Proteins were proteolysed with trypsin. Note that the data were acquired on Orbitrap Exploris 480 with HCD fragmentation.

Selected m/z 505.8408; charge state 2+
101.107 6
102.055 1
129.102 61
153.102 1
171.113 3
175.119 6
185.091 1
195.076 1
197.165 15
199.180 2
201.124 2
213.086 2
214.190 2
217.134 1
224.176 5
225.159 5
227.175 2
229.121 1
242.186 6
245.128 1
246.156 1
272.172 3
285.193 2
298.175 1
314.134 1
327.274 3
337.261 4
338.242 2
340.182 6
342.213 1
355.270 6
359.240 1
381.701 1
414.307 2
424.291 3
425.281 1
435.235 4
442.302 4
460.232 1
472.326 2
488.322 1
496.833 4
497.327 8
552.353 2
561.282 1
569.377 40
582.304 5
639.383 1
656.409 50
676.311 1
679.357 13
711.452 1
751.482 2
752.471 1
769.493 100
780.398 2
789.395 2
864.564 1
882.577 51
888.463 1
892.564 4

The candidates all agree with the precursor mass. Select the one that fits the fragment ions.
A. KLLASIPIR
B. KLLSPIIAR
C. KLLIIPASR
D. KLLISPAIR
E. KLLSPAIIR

KLLSPIIAR, listed as B.

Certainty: very high
Fragment assignments: 175.12 [y1] | 246.16 [y2] | 359.24 [y3] | 472.33 [y4] | 569.38 [y5] | 285.19 [y5^2+] | 656.41 [y6] | 769.49 [y7] | 882.58 [y8] | 242.19 [b2] | 355.27 [b3] | 442.30 [b4] | 342.21 [y3-17] | 552.35 [y5-17] | 639.38 [y6-17] | 751.48 [y7-18] | 752.47 [y7-17] | 864.56 [y8-18] | 224.18 [b2-18] | 225.16 [b2-17] | 337.26 [b3-18] | 338.24 [b3-17] | 424.29 [b4-18] | 101.11 [a1] | 214.19 [a2] | 327.27 [a3] | 414.31 [a4] | 496.83 [p-18^2+] | 497.33 [p-17^2+] | 185.09 [int(SP)] | 199.18 [int(LL-28)] | 201.12 [int(LS)] | 227.18 [int(LL)] | 298.18 [int(LSP)]
Likely also present: VEVNGKVIDTPGMR [z=3] - 460.23 [y4] | 561.28 [y5] | 676.31 [y6] | 789.40 [y7] | 888.46 [y8]